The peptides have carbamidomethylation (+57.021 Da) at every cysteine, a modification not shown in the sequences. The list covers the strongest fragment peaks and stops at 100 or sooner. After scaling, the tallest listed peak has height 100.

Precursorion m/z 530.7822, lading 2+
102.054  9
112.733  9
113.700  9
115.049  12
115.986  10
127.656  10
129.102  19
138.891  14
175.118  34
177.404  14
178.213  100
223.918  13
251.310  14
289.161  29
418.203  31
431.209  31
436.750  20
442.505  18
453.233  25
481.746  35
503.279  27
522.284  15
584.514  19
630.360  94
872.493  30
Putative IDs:
#1 GMK[+114.0429]VIENR [0.99]
Molecular formula: C43H77N15O14S
Share of listed intensity explained: 43%
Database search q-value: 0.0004
Residues whose order the peaks leave open: G1-M2, V4-I5
Annotated peaks:
630.360: y5
175.118: y1
431.209: b3
418.203: y3
872.493: y6
289.161: y2
436.750: y6(2+)
102.054: imm(E)

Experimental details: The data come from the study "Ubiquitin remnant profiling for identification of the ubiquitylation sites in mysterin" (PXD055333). Source species: Homo sapiens. Conditions of this sample: strain: HEK293T; material: cells; genotype: mysterin RZ finger mutant (H4509A) overexpression; extract: K-ε-GG ubiquitin remnant peptide enrichment. Cleaved with trypsin. Spectra were acquired by HCD fragmentation; the instrument was Orbitrap Fusion Lumos.